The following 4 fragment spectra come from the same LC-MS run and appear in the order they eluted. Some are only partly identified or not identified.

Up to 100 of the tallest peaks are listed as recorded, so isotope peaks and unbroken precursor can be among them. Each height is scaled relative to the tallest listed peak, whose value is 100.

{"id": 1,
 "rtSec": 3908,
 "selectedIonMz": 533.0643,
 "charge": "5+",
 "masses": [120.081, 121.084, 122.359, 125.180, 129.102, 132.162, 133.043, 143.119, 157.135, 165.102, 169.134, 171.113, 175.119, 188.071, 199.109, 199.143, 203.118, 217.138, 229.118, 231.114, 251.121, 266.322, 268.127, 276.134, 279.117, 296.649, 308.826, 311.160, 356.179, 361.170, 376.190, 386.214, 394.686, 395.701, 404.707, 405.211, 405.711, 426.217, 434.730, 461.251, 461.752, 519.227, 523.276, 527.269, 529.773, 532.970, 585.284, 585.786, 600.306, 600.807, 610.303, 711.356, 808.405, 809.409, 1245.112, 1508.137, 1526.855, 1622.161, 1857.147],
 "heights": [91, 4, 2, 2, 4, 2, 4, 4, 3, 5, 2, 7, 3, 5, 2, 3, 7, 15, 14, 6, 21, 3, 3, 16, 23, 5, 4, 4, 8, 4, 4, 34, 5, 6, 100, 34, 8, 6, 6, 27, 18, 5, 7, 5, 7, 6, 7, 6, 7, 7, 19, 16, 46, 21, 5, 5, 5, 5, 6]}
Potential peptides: {"QLKDNTC[Carbamidomethyl]VVEFQFMLPTSHPNR": "90%"}
Chemical formula: C116H181N33O35S2
Precursor mass error: +0.4 ppm
Source protein: Acetyl-CoA carboxylase 1 (ACACA, Q13085)
Organism: Homo sapiens
Neutral mass: 2660.285 Da
Assignments: 120.081: imm(F), 121.084: imm(F) iso1, 133.043: imm(C(cam)), 171.113: int. PT-28, 175.119: y(1), 199.109: int. PT, 199.143: int. VV, 229.118: int. VE, 251.121: int. FM-28, 276.134: int. FQ, 279.117: int. FM, 296.649: y(5)-18^2+, 356.179: y(6)^2+, 376.190: int. VEF, 386.214: y(3), 395.701: y(7)-18^2+, 404.707: y(7)^2+, 405.211: y(7)^2+ iso1, 405.711: y(7)^2+ iso2, 461.251: y(8)^2+, 461.752: y(8)^2+ iso1, 523.276: y(4), 529.773: b(9)^2+, 585.284: b(10)-18^2+, 585.786: b(10)-18^2+ iso1, 600.306: y(10)^2+, 600.807: y(10)^2+ iso1, 610.303: y(5), 711.356: y(6), 808.405: y(7), 809.409: y(7) iso1

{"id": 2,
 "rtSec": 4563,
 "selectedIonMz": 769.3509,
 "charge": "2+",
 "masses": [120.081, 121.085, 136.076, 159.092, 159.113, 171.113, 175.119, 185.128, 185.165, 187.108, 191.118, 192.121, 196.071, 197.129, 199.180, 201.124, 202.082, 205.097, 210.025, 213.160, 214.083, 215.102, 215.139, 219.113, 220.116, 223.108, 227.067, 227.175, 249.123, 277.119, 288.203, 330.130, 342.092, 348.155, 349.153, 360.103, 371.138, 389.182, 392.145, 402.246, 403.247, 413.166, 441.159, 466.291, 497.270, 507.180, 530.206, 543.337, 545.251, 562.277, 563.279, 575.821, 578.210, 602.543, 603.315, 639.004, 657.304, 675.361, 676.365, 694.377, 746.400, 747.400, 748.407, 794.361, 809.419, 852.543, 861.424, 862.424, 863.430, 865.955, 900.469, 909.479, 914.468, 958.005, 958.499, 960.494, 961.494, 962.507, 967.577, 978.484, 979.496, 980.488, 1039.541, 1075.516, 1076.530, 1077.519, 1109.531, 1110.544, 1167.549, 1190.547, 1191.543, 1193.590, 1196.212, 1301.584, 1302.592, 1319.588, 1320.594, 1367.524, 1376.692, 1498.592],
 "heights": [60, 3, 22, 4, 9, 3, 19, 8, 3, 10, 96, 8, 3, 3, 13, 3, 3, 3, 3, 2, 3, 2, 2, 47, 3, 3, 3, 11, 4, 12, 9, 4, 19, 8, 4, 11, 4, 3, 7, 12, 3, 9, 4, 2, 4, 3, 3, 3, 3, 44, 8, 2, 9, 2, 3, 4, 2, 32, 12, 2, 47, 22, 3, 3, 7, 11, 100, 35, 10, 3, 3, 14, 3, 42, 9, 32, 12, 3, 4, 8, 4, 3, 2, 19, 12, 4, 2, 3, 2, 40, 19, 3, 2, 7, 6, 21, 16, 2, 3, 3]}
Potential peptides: {"AFEN[Deamidated]DVDALC[Carbamidomethyl]NLR": "99%"}
Chemical formula: C64H100N18O24S
Precursor mass error: -0.4 ppm
Source protein: Propionyl-CoA carboxylase beta chain, mitochondrial (PCCB, P05166)
Organism: Homo sapiens
Neutral mass: 1536.687 Da
Assignments: 120.081: imm(F), 121.085: imm(F) iso1, 175.119: y(1), 185.128: int. AL, 187.108: int. DV-28, 191.118: a(2), 192.121: a(2) iso1, 215.102: int. DV, 219.113: b(2), 220.116: b(2) iso1, 249.123: int. FE-28, 277.119: int. FE, 288.203: y(2), 330.130: int. N[Deamidated]DV, 342.092: int. EN[Deamidated]D-18, 348.155: b(3), 360.103: int. EN[Deamidated]D, 392.145: int. FEN[Deamidated], 402.246: y(3), 403.247: y(3) iso1, 545.251: y(4)-17, 562.277: y(4), 563.279: y(4) iso1, 578.210: b(5), 675.361: y(5), 676.365: y(5) iso1, 746.400: y(6), 747.400: y(6) iso1, 748.407: y(6) iso2, 861.424: y(7), 862.424: y(7) iso1, 863.430: y(7) iso2, 960.494: y(8), 961.494: y(8) iso1, 1075.516: y(9), 1190.547: y(10), 1191.543: y(10) iso1, 1301.584: y(11)-18, 1302.592: y(11)-18 iso1, 1319.588: y(11), 1320.594: y(11) iso1

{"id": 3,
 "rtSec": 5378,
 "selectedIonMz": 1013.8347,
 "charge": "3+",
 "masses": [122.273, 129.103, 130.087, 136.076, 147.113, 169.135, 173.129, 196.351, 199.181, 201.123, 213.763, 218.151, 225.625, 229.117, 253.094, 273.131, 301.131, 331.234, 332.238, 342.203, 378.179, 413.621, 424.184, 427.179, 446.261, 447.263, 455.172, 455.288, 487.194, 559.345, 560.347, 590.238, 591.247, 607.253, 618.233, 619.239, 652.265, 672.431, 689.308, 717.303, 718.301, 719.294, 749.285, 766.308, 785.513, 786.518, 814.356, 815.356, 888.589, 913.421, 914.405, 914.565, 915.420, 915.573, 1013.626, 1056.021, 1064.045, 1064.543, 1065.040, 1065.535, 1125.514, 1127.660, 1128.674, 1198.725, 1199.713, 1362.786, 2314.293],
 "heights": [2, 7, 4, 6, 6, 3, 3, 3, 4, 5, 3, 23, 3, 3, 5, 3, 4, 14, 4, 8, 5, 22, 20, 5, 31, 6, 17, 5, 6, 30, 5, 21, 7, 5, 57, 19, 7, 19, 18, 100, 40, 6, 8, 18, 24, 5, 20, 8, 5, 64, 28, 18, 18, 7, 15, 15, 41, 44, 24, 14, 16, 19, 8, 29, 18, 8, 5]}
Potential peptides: {"MADHYVPVPGGPNNN[Deamidated]NYANVELILDIAK": "30%", "MADHYVPVPGGPN[Deamidated]NNNYANVELILDIAK": "25%", "MADHYVPVPGGPNN[Deamidated]NNYANVELILDIAK": "25%", "MADHYVPVPGGPNNNN[Deamidated]YANVELILDIAK": "20%"}
The peaks do not settle the modification site.
Source protein: Acetyl-CoA carboxylase 1 (ACACA, Q13085)
Organism: Homo sapiens
Neutral mass: 3038.482 Da
Assignments (best match): 129.103: y(1)-18, 130.087: y(1)-17, 136.076: imm(Y), 147.113: y(1), 201.123: y(2)-17, 218.151: y(2), 229.117: int. VE, 253.094: int. DH, 301.131: int. HY, 331.234: y(3), 332.238: y(3) iso1, 342.203: int. VEL, 427.179: a(4), 446.261: y(4), 447.263: y(4) iso1, 455.172: b(4), 455.288: int. VELI, 487.194: int. ADHY, 559.345: y(5), 560.347: y(5) iso1, 590.238: a(5), 618.233: b(5), 619.239: b(5) iso1, 672.431: y(6), 689.308: a(6), 717.303: b(6), 718.301: b(6) iso1, 785.513: y(7), 786.518: y(7) iso1, 814.356: b(7), 815.356: b(7) iso1, 913.421: b(8), 914.565: y(8), 915.573: y(8) iso1, 1064.045: y(20)^2+, 1064.543: y(20)^2+ iso1, 1065.040: y(20)^2+ iso2, 1065.535: y(20)^2+ iso3, 1127.660: y(10)

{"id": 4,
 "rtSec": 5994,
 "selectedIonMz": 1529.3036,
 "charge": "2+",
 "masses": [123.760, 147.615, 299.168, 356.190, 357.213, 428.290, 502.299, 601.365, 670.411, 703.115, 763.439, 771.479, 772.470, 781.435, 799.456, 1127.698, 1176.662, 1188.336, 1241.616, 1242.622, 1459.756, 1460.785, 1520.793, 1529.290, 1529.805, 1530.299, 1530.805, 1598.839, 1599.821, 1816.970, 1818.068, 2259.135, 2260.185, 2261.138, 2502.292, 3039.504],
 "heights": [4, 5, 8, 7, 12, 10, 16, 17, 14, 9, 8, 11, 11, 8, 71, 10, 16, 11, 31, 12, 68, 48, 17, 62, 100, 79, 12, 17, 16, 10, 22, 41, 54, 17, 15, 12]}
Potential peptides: {"KLDVTIEPSEEPLFPADELYGIVGANLK": "90%"}
Chemical formula: C140H221N31O45
Precursor mass error: -1.0 ppm
Source protein: Methylcrotonoyl-CoA carboxylase beta chain, mitochondrial (MCCC2, Q9HCC0)
Organism: Homo sapiens
Neutral mass: 3056.593 Da
Assignments: 356.190: int. GANL, 357.213: b(3), 502.299: y(5), 601.365: y(6), 670.411: b(6), 771.479: y(8), 781.435: b(7)-18, 799.456: b(7), 1176.662: y(11), 1241.616: b(11), 1242.622: b(11) iso1, 1459.756: y(14), 1520.793: prec-17^2+, 1598.839: b(14), 1816.970: y(17), 2259.135: y(21)

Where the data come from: Taxon: Homo sapiens. The sample: method: LC-MS/MS Q Exactive. Cleaved with trypsin. Precursor fragmentation: HCD.